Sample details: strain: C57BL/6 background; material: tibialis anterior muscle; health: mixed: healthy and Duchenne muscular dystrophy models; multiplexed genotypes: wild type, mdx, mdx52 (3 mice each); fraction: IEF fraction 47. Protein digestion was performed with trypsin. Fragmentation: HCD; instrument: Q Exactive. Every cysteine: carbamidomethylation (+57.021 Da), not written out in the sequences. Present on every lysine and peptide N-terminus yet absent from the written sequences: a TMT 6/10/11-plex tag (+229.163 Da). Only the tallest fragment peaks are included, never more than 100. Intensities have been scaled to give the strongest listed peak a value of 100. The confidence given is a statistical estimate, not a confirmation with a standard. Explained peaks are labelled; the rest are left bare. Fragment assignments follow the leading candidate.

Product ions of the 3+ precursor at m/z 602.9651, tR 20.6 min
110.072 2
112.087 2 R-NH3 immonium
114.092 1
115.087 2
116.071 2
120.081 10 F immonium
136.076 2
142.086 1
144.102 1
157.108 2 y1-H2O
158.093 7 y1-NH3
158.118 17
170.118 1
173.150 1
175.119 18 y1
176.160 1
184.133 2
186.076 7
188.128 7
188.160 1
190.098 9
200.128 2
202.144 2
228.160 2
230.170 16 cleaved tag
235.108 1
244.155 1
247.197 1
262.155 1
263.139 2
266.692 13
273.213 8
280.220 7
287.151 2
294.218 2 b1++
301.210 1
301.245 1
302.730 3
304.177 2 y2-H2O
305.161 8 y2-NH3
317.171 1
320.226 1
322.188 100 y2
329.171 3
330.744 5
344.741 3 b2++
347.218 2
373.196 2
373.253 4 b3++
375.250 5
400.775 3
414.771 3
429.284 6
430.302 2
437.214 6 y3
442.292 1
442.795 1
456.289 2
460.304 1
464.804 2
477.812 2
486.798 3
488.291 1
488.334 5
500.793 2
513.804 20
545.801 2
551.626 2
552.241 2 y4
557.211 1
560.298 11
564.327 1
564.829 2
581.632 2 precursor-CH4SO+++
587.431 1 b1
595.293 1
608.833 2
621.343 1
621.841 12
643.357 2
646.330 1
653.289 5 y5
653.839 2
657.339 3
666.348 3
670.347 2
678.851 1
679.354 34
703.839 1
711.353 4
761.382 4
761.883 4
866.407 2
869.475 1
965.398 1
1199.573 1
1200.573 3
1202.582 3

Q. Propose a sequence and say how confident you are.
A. KTGM[Oxidation]M[Oxidation]DTDDFR - 0.99